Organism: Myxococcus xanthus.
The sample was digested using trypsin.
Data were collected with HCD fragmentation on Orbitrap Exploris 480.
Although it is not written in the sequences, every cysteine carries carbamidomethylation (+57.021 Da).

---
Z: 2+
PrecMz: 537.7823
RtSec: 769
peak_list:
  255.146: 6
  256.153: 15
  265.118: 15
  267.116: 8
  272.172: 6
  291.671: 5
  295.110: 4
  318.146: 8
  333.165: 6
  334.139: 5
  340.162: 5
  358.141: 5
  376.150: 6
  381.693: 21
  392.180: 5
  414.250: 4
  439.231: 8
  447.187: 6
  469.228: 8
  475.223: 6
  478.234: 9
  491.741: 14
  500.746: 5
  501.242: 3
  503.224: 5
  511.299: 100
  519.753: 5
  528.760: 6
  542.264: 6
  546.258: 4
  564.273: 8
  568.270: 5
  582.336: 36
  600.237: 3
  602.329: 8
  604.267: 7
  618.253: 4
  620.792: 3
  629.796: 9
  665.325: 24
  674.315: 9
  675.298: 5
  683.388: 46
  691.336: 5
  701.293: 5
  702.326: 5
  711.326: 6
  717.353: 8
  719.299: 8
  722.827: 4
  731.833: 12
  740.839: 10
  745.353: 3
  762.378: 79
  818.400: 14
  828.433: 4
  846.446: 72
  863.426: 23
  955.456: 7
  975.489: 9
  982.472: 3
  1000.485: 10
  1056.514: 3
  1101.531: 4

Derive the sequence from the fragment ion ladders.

Neutral mass 1073.550 Da (precursor m/z 537.7823, 2+).

Reading the y ions from the C-terminus, with water plus a proton (19.018) as the start:
y2 272.172: +253.154 = a gap, perhaps P + R
y4 414.250: +142.078 = tentatively A + A
y5 511.299: +97.049 = P
y6 582.336: +71.037 = A
y7 683.388: +101.052 = T
y8 846.446: +163.058 = Y
y9 975.489: +129.043 = E
From the end of the y ladder to the whole peptide (MH+): 99.07 = V

b series, read from the N-terminus, beginning at a proton (1.007):
b? 392.180: +391.173 = a gap (residues unknown)
b? 564.273: +172.093 = a gap, perhaps A + T

Combined: VEYTAP<gap 142.078><gap 253.154>. These steps give only the mass of each gap.

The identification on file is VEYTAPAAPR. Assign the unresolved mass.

AA weighs 142.074, for the gap of 142.078.
PR weighs 253.154, for the gap of 253.154.
Its calculated mass is 1073.551 Da, and the precursor gives 1073.550.

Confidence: near certain
Ion assignments: 255.146: y2-NH3, 256.153: y5^2, 265.118: internal YT, 272.172: y2, 291.671: y6^2, 392.180: b3, 414.250: y4, 475.223: b4-H2O, 511.299: y5, 546.258: b5-H2O, 564.273: b5, 582.336: y6, 683.388: y7, 828.433: y8-H2O, 846.446: y8, 975.489: y9